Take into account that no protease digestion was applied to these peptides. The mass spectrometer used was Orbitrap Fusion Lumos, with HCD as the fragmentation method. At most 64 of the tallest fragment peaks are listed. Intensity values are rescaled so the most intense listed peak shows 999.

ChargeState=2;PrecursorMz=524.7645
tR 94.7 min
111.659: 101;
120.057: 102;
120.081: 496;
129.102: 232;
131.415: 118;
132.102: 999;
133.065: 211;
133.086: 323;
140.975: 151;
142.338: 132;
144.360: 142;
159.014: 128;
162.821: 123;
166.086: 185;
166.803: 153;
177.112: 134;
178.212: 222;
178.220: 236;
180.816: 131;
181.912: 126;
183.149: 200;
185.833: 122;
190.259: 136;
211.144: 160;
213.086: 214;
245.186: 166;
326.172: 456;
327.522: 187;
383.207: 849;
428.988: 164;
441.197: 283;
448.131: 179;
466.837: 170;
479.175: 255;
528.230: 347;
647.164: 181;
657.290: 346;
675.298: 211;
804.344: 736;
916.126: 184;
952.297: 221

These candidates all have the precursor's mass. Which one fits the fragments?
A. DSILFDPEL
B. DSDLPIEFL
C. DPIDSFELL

The answer is DPIDSFELL, option C. Matching b and y ions: 1 for A, 2 for B and 8 for C.

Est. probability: 99%
Ions assigned: 132.102 = y_1, 804.344 = b_7, 120.081 = F immonium, 326.172 = b_3, 528.230 = b_5, 657.290 = b_6-H2O, 441.197 = b_4, 479.175 = int DSFE, 213.086 = b_2, 675.298 = b_6, 183.149 = int PI-CO, 245.186 = y_2, 211.144 = int PI